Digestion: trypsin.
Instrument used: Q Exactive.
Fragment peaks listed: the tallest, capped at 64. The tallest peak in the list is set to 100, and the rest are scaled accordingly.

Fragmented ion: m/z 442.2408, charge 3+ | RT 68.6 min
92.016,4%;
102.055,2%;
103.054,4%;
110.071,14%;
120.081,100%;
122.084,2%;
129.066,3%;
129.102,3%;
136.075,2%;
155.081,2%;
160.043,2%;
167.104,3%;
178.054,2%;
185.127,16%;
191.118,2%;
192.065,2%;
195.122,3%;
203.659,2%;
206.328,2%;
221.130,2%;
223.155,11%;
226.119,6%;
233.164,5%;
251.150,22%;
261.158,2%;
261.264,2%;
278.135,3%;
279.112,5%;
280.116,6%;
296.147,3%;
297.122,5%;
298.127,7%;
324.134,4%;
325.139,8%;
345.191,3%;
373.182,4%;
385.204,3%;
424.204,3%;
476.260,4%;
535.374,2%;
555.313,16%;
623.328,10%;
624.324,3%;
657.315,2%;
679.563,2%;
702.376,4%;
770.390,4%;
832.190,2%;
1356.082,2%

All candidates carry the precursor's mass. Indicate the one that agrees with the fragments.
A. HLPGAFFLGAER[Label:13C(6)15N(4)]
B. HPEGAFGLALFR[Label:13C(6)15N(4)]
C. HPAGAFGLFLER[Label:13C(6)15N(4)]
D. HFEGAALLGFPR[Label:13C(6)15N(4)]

HLPGAFFLGAER[Label:13C(6)15N(4)], option A.

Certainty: 98%
Fragment assignments:
m/z 102.055: imm E
m/z 110.071: imm H
m/z 120.081: imm F
m/z 129.066: int GA
m/z 155.081: int PG
m/z 185.127: y1
m/z 223.155: a2
m/z 226.119: int PGA
m/z 233.164: int FL-28
m/z 251.150: b2
m/z 261.158: int FL
m/z 385.204: y3
m/z 476.260: b5
m/z 555.313: y5
m/z 623.328: b6
m/z 702.376: y6
m/z 770.390: b7